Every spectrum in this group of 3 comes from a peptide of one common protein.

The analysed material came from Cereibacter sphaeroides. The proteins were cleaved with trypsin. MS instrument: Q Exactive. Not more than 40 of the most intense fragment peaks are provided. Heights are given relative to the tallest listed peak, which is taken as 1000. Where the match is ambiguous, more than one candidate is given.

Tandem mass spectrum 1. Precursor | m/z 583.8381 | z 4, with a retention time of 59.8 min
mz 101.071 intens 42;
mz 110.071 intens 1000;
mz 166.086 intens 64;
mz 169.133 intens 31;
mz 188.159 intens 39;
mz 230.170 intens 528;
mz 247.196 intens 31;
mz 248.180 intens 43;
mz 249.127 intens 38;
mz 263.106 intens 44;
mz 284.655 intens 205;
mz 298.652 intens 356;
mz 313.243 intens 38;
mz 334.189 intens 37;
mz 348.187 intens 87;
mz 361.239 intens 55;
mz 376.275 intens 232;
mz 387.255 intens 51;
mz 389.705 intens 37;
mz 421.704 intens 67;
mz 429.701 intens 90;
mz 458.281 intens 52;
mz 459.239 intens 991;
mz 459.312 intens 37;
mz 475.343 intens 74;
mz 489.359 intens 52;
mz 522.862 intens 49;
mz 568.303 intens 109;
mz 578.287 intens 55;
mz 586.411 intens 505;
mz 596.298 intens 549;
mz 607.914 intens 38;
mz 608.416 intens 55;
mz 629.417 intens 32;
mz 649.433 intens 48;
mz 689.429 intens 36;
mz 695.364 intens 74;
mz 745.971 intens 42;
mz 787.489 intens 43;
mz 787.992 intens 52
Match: [+229.1629]-GGDHVM[+31.9898]LM[+15.9949]GLTK[+229.1629]PLK[+229.1629]
Confidence in the match: good, 90%
Peaks accounted for:
110.071 immonium H
230.170 cleaved tag
263.106 internal-VM[+31.9898]
298.652 b4++
348.187 b5++
376.275 y1
429.701 b6++
459.239 b3
459.312 internal-TK[+229.1629]
489.359 y2
522.862 y5++
568.303 a4
578.287 b4-H2O
586.411 y3
596.298 b4
607.914 y7++
608.416 y7++ M+1
629.417 internal-GLTK[+229.1629]
695.364 b5

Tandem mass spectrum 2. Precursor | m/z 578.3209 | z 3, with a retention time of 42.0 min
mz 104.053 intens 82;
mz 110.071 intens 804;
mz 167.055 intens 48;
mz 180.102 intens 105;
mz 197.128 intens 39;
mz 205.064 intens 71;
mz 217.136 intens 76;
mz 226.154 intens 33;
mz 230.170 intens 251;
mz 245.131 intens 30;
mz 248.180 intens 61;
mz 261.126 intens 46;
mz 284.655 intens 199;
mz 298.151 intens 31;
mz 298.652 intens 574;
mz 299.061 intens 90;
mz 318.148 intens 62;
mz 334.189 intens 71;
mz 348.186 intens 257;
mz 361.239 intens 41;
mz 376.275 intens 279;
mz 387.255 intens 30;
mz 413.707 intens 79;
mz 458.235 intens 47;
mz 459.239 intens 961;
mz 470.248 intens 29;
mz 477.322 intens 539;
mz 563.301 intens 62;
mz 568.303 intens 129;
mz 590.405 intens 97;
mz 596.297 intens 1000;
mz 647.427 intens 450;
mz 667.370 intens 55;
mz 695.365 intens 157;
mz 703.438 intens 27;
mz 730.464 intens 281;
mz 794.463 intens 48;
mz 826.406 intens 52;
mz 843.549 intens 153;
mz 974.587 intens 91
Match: [+229.1629]-GGDHVMLM[+15.9949]GLTK[+229.1629]
Confidence in the match: firm, 99%
Peaks accounted for:
104.053 immonium M
110.071 immonium H
205.064 internal-M[+15.9949]G
217.136 internal-ML-CO
230.170 cleaved tag
245.131 internal-ML
261.126 internal-LM[+15.9949]
298.652 b4++
318.148 internal-LM[+15.9949]G
348.186 b5++
376.275 y1
413.707 b6++
459.239 b3
470.248 b7++
477.322 y2
568.303 a4
590.405 y3
596.297 b4
647.427 y4
667.370 a5
695.365 b5
730.464 y5-CH4SO
794.463 y5
826.406 b6
843.549 y6-CH4SO
974.587 y7-CH4SO

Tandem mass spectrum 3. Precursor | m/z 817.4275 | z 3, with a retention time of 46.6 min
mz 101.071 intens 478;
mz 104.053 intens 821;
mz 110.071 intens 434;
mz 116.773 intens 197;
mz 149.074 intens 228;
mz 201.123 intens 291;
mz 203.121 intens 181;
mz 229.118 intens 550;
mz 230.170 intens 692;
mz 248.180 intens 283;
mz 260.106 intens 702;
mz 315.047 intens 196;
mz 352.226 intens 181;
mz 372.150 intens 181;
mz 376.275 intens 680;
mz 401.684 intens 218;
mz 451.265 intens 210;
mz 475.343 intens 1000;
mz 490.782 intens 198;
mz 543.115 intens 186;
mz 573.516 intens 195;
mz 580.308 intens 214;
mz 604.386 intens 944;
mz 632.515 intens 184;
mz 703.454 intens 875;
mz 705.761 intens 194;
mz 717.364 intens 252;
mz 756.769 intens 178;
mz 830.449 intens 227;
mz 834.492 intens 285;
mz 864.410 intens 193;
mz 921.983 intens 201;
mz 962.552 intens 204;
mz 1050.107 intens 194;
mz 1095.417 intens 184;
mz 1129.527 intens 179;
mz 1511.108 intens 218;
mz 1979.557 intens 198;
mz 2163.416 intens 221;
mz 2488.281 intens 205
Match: VELHTHLAGQDGVMQMVEVK[+229.1629]
Confidence in the match: firm, 99%
Peaks accounted for:
101.071 immonium Q
104.053 immonium M
110.071 immonium H
201.123 a2
229.118 b2
230.170 cleaved tag
260.106 internal-MQ
372.150 internal-AGQD
376.275 y1
475.343 y2
580.308 b5
604.386 y3
703.454 y4
717.364 b6
830.449 b7
834.492 y5
962.552 y6

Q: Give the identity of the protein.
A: Copper chaperone PCu(A)C (RSP_2017, Q3J4W6).

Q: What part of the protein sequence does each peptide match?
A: VELHTHLAGQDGVMQMVEVK (69-88), GGDHVMLMGLTK (104-115), GGDHVMLMGLTKPLK (104-118).

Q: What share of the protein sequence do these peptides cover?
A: In residues: 35 of 160, or 22%.